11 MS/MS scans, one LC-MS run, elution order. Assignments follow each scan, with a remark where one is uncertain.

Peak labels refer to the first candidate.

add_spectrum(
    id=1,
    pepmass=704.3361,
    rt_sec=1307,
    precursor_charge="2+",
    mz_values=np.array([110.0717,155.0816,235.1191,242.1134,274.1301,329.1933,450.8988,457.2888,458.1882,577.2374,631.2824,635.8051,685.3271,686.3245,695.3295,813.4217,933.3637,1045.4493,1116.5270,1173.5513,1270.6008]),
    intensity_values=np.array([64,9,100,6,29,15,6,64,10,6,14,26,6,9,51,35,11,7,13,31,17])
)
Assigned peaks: 457.29: y(4), 813.42: y(8), 1116.53: y(11), 1173.55: y(12), 1270.60: y(13), 635.81: y(13) 2+, 235.12: b(2), 631.28: b(13) 2+, 274.13: b(3)-H2O, 577.24: b(6)-H2O, 933.36: b(10)-H2O, 695.33: p-H2O 2+, 155.08: int. PG, 242.11: int. PGS, 458.19: int. PGSSE, 110.07: imm. H
Proposed peptide: HPGSSEPGSDGPRK - good, 90%
Bond coverage: 6 of 13
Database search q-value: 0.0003
Residues the ladder does not order: S4-E6, P7-D10, G11-R13

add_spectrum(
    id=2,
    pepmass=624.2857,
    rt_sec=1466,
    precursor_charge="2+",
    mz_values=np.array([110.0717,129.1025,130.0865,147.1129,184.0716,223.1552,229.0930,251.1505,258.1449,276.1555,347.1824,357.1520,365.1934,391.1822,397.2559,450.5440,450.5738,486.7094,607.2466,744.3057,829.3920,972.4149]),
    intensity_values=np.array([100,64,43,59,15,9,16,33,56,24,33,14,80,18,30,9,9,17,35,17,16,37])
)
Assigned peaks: 147.11: y(1), 276.16: y(2), 391.18: y(3), 229.09: b(2), 357.15: b(3), 607.25: b(5), 744.31: b(6), 972.41: b(8), 486.71: b(8) 2+, 129.10: y(1)-H2O, 130.09: y(1)-NH3, 258.14: y(2)-H2O, 223.16: int. HI-CO, 251.15: int. HI, 110.07: imm. H
Proposed peptide: NNQIDHIDEK plus a sodium ion in place of a proton (+21.982 Da), site not determined - good, 90%

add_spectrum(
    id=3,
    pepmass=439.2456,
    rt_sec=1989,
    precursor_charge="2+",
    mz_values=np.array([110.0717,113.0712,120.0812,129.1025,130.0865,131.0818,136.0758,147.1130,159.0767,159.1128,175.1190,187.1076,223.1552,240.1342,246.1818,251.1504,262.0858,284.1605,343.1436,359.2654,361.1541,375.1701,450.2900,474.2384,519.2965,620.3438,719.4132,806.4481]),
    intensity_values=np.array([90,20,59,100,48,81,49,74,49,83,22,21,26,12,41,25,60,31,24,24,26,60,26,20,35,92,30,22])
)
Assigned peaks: 147.11: y(1), 246.18: y(2), 359.27: y(3), 519.30: y(4), 620.34: y(5), 719.41: y(6), 806.45: y(7), 159.08: b(2), 129.10: y(1)-H2O, 130.09: y(1)-NH3, 240.13: b(3)-H2O, 131.08: a(2), 159.11: int. SV-CO, 187.11: int. SV, 262.09: int. TC(cam), 343.14: int. VTC(cam)-H2O, 361.15: int. VTC(cam), 375.17: int. TC(cam)L, 474.24: int. VTC(cam)L
Proposed peptide: ASVTC(cam)LVK - firm, 99%
Bond coverage: 7 of 7
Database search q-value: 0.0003
Specificity: one end was not made by the enzyme
Residues the ladder does not order: none

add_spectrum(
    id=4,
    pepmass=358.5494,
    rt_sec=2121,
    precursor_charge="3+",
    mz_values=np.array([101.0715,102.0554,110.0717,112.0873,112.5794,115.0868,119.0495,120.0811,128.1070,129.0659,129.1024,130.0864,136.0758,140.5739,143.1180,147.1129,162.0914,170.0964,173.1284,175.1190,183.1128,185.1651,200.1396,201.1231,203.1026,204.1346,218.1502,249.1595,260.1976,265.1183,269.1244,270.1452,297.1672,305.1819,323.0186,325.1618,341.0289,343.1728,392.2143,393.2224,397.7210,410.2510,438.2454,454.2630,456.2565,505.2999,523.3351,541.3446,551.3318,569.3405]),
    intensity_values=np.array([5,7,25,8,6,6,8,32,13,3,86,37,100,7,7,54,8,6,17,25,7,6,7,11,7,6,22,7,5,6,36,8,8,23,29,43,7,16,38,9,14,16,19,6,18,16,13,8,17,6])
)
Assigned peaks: 147.11: y(1), 218.15: y(2), 305.18: y(3), 392.21: y(4), 505.30: y(5), 343.17: b(2), 456.26: b(3), 569.34: b(4), 129.10: y(1)-H2O, 130.09: y(1)-NH3, 200.14: y(2)-H2O, 201.12: y(2)-NH3, 325.16: b(2)-H2O, 438.25: b(3)-H2O, 551.33: b(4)-H2O, 541.34: a(4), 102.06: imm. E, 112.09: imm. R-NH3
Proposed peptide: (cam)-ERILLSSAK - tentative, 50%; alternatively E(cam)RILLSSAK - speculative, 20%

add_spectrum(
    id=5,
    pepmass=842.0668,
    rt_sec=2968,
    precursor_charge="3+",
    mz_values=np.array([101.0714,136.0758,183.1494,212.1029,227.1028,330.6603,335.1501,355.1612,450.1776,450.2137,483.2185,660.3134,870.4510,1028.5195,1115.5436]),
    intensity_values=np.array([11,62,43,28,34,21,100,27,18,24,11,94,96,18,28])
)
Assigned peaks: 335.15: y(2), 450.18: y(3), 660.31: y(5), 330.66: y(5) 2+, 870.45: y(7), 1028.52: y(9), 1115.54: y(10), 212.10: int. PN, 227.10: int. PE, 355.16: int. PEQ, 483.22: int. PEQQ, 101.07: imm. Q, 136.08: imm. Y
Proposed peptide: GPTPNYAPEPEQQSGTPLPIDC(cam)R - good, 90%
Bond coverage: 6 of 22
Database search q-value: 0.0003
Specificity: one end was not made by the enzyme
Residues the ladder does not order: G1-Q13, G15-T16, P17-L18, P19-I20, C22-R23

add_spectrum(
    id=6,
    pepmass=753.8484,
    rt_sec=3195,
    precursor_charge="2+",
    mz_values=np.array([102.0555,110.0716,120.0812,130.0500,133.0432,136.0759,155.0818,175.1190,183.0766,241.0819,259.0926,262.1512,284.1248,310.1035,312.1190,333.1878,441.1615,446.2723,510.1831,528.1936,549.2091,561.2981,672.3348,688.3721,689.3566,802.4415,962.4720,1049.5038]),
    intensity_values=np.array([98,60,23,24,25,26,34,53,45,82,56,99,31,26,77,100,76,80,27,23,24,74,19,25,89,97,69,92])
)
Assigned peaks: 175.12: y(1), 262.15: y(2), 333.19: y(3), 446.27: y(4), 561.30: y(5), 689.36: y(6), 802.44: y(7), 962.47: y(8), 1049.50: y(9), 672.33: y(6)-NH3, 183.08: b(2)-NH3, 312.12: b(3)-NH3, 441.16: b(4)-NH3, 528.19: b(5)-NH3, 241.08: int. EE-H2O, 259.09: int. EE, 102.06: imm. E, 133.04: imm. C(cam)
Proposed peptide: QAEESC(cam)LQN(deam)LASR - firm, 99%
Bond coverage: 9 of 12
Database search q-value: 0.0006
Residues the ladder does not order: Q1-E4

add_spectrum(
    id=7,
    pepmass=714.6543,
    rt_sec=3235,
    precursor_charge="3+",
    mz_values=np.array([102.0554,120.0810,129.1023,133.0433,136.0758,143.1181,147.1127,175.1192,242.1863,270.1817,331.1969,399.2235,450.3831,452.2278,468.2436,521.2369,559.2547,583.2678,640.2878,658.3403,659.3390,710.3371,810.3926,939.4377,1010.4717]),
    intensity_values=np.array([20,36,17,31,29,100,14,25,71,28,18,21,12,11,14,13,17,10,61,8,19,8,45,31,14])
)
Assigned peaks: 175.12: y(1), 452.23: y(3), 583.27: y(4), 640.29: y(5), 810.39: y(7), 939.44: y(8), 1010.47: y(9), 270.18: b(2), 399.22: b(3), 559.25: b(4), 143.12: a(1), 242.19: a(2), 102.06: imm. E, 133.04: imm. C(cam), 136.08: imm. Y
Proposed peptide: (cam)-LVEC(cam)LEGNC(cam)AEGLGMNYR - fair, 70%

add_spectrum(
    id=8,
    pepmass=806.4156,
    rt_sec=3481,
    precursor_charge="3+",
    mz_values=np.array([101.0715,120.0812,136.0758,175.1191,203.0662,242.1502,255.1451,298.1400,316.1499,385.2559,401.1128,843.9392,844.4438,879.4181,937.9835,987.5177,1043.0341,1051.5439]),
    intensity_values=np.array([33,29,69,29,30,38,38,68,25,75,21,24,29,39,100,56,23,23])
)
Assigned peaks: 175.12: y(1), 385.26: y(3), 879.42: y(7), 843.94: y(14) 2+, 937.98: y(16) 2+, 987.52: y(17) 2+, 1051.54: y(18) 2+, 203.07: b(2), 316.15: b(3), 255.15: y(2)-NH3, 1043.03: y(18)-NH3 2+, 298.14: b(3)-H2O, 242.15: int. LQ, 101.07: imm. Q, 136.08: imm. Y, 844.44: y(14) 2+ isotope
Proposed peptide: DSLQVSTPLRNN(deam)VIYSEDLPR - tentative, 45%; alternatively DSLQVSTPLRN(deam)NVIYSEDLPR - tentative, 40%

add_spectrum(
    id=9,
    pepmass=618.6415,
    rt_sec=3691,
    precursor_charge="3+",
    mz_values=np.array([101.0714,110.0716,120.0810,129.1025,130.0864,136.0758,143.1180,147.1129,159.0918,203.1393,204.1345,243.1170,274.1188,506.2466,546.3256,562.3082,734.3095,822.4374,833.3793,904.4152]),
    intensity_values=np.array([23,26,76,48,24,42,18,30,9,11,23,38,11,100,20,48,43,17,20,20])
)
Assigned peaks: 147.11: y(1), 204.13: y(2), 546.33: y(6), 822.44: y(8), 734.31: b(6), 833.38: b(7), 904.42: b(8), 129.10: y(1)-H2O, 130.09: y(1)-NH3, 101.07: imm. Q, 120.08: imm. F, 136.08: imm. Y
Proposed peptide: (+26)-DSGREYVAQFEASALGK - speculative, 35%

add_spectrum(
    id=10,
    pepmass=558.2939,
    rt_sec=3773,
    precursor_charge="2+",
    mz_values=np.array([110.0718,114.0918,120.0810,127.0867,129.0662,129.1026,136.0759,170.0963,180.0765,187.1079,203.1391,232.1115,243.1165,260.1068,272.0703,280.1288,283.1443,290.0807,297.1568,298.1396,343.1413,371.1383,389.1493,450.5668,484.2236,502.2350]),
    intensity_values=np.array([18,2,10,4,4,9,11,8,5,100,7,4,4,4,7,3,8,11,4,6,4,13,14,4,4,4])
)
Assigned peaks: 187.11: y(2), 290.08: b(2), 389.15: b(3), 502.24: b(4), 272.07: b(2)-H2O, 371.14: b(3)-H2O, 484.22: b(4)-H2O, 232.11: int. C(cam)V-CO, 260.11: int. C(cam)V
Proposed peptide: EC(cam)VLLNSIPA - fair, 80%

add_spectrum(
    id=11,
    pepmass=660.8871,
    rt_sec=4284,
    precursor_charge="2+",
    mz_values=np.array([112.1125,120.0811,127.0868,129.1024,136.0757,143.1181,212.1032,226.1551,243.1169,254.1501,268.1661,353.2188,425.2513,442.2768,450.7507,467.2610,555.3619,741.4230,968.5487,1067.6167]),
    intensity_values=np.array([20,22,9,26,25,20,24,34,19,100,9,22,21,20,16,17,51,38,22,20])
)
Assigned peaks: 442.28: y(4), 555.36: y(5), 741.42: y(7), 968.55: y(9), 1067.62: y(10), 254.15: b(2), 353.22: b(3), 467.26: b(4), 425.25: y(4)-NH3, 112.11: a(1), 226.16: a(2), 268.17: int. LPG
Proposed peptide: (+26)-LNVNIADLPGLR - good, 90%
Bond coverage: 6 of 11
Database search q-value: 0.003
Residues the ladder does not order: L1-N2, A6-D7, P9-R12

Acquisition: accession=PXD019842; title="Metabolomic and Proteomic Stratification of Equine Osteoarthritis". Taxon: Equus caballus. Synovial fluid from horses with varying osteoarthritis severity was analysed by label-free proteomics, both native and after ProteoMiner depletion. The study aims to find protein markers that stratify osteoarthritis severity. The sample: material: synovial fluid; extract: ProteoMiner depleted. Digested with trypsin. Spectra from Q Exactive.